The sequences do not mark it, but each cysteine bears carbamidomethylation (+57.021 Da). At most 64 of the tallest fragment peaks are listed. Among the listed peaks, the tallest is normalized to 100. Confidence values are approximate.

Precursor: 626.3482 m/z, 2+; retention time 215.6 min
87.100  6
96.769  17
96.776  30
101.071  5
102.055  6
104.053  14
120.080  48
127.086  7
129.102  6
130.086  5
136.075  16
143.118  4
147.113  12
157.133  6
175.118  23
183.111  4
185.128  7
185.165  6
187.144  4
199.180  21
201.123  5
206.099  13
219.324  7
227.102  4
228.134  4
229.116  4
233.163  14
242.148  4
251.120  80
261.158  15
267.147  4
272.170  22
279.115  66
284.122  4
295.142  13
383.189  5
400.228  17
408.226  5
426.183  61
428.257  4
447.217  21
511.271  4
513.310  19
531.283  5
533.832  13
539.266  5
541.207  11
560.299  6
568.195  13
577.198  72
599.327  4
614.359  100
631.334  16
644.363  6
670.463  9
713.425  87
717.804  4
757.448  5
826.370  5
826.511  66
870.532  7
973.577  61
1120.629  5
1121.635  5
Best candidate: MFFLVTLQPR
Match probability: 0.99
Mods: none
Molecular formula: C60H94N14O13S
Calculated mass: 1250.6846 Da
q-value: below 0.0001
Neutral mass: 1250.682 Da
Peak identities:
y5: 614.359
y6: 713.425
a2: 251.120
y7: 826.511
b2: 279.115
b3: 426.183
y8: 973.577
immonium F: 120.080
y1: 175.118
y2: 272.170
y4: 513.310
y3: 400.228
int. FL: 261.158
int. FL-CO: 233.163
immonium M: 104.053
int. FF: 295.142
b4: 539.266
immonium Q: 101.071
int. VT: 201.123
int. FFL: 408.226
int. FF-CO: 267.147
int. LQ: 242.148
int. VT-H2O: 183.111
a4: 511.271

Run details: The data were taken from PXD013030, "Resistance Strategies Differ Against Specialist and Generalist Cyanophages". The study examines how naturally resistant marine Synechococcus cyanobacteria resist infection by specialist and generalist cyanophages, and whether resistance acts outside the cell (blocking entry) or inside it (arrest during infection). Proteomics was run on cyanobacterial cultures infected with cyanophages, plus an uninfected culture. Recorded for this sample: organism: Synechococcus; treatment: cyanophage infection. Peptides were produced with trypsin as the protease. Mass spectrometer Q Exactive, fragmentation HCD.